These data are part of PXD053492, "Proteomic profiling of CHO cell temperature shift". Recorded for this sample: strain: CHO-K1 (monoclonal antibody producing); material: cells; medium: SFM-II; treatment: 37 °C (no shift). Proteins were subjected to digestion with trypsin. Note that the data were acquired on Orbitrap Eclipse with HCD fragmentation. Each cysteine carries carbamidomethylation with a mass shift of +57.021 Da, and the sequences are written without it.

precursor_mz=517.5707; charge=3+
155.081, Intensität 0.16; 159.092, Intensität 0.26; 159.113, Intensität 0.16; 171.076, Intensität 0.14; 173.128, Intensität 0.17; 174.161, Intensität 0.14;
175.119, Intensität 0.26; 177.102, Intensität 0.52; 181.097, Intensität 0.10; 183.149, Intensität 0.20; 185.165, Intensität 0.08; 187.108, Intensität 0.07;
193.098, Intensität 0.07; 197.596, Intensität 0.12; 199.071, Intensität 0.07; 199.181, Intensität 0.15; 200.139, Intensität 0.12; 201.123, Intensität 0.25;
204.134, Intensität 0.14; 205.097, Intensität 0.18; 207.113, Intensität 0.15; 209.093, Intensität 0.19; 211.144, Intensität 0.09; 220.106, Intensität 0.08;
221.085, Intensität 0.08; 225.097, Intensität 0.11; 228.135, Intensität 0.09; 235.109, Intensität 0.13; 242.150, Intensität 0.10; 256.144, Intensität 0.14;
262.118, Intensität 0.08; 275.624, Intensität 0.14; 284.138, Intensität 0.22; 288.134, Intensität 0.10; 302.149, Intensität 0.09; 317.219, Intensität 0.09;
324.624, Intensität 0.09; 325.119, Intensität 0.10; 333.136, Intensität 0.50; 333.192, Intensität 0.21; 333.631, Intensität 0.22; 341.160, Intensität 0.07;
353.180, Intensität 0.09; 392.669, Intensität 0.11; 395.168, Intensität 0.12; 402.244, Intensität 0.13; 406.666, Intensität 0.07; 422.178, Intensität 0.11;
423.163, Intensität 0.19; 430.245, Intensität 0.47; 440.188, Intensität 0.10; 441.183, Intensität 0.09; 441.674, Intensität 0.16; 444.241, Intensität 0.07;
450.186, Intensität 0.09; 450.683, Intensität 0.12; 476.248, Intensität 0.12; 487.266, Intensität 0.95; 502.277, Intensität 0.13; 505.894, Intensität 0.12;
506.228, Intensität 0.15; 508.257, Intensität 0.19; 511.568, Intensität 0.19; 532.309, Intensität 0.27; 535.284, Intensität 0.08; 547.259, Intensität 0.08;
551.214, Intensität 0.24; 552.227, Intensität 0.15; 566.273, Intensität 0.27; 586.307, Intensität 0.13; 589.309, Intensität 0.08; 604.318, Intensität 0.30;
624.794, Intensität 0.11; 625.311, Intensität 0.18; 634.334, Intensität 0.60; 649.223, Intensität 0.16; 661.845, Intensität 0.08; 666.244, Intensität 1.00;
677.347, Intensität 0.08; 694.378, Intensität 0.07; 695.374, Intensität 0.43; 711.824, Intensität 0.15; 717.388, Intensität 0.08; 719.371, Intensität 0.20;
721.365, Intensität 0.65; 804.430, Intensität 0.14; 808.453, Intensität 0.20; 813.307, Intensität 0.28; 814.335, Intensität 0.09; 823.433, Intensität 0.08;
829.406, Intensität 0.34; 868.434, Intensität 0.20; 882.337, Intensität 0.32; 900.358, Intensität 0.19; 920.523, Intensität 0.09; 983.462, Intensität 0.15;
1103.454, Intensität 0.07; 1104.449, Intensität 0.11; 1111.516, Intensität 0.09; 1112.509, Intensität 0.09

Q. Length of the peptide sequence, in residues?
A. Number of residues: 13.

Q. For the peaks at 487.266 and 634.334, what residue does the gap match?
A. The residue mass of phenylalanine (F) is 147.068, which matches the gap of 147.068.

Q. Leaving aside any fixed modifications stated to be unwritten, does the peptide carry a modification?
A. None.

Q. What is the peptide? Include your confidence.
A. QSSHQDFSFGPWK
Confidence: confident

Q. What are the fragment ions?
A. y(2) = 333.192 | y(3) = 430.245 | y(4) = 487.266 | y(5) = 634.334 | y(6) = 721.365 | y(7) = 868.434 | y(8) = 983.462 | y(9) = 1111.516 | y(10)(2+) = 624.794 | y(12)(2+) = 711.824 | b(4) = 440.188 | y(3)-NH3(2+) = 207.113 | y(9)-H2O(2+) = 547.259 | b(2)-NH3 = 199.071 | b(4)-H2O = 422.178 | b(4)-NH3 = 423.163 | b(5)-H2O(2+) = 275.624 | b(6)-NH3 = 666.244 | b(6)-H2O(2+) = 333.136 | b(6)-NH3(2+) = 333.631 | b(7)-H2O(2+) = 406.666 | b(8)-H2O(2+) = 450.186 | b(10)-H2O = 1103.454 | b(10)-H2O(2+) = 552.227 | prec-H2O(3+) = 511.568 | internal GP = 155.081 | internal FG-CO = 177.102 | internal FG = 205.097 | internal SH = 225.097 | internal FS = 235.109 | internal PW-CO = 256.144 | internal PW = 284.138 | internal FGP = 302.149 | internal GPW = 341.160 | imm W = 159.092